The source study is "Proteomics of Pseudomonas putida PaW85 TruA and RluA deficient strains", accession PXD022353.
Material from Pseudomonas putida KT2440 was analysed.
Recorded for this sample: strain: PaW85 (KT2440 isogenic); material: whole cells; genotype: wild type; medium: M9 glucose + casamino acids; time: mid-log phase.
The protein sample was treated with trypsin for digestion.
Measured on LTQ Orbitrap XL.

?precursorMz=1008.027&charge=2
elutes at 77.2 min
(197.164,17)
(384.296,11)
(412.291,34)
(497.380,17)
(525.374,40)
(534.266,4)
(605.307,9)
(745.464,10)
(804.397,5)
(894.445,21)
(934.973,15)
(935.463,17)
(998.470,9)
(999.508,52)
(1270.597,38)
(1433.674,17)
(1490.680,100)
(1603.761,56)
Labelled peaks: y4 534.27; y5 605.31; y7 804.40; y9 998.47; y12 1270.60; y13 1433.67; y14 1490.68; y15 1603.76; y17^2 894.45; b4 412.29; b5 525.37; b7 745.46; b18^2 934.97; y18-NH3^2 935.46; a4 384.30; a5 497.38; precursor-NH3^2 999.51
Best candidate: KVAIIGYGSQGHAQAC(+57.02)NLK - confident
Modified residues: carbamidomethylation on C16
Bonds covered: 10 of 18
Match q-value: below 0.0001
Protein: Ketol-acid reductoisomerase (NADP(+)) (ilvC, Q88DZ0)
Organism: Pseudomonas putida
Precursor neutral mass: 2014.039 Da